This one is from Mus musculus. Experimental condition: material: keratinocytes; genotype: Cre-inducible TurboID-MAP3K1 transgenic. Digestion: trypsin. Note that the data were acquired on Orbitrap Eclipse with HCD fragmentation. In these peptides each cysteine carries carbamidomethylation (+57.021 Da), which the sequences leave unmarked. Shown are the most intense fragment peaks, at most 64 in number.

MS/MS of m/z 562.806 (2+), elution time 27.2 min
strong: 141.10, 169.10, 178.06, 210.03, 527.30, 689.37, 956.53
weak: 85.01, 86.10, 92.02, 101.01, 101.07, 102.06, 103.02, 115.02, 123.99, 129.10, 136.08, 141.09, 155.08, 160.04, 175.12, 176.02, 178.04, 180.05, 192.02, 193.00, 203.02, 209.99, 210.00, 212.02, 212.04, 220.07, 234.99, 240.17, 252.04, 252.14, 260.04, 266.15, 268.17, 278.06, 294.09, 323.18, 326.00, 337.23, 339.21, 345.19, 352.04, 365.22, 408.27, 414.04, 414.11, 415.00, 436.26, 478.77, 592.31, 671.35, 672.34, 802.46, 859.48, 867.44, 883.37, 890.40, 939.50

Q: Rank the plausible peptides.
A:
- APPGILSDAQR	99%

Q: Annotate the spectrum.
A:
  86.10 immonium L/I
  101.07 immonium Q
  141.10 a2
  155.08 internal-PG
  169.10 b2
  175.12 y1
  252.14 internal-PPG
  266.15 b3
  268.17 internal-PGI
  323.18 b4
  345.19 y6²⁺
  365.22 internal-PPGI
  408.27 a5
  436.26 b5
  478.77 y9²⁺
  527.30 y10²⁺
  671.35 y6-H2O
  672.34 y6-NH3
  689.37 y6
  802.46 y7
  859.48 y8
  939.50 y9-NH3
  956.53 y9

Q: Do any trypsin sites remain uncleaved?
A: Count: 0.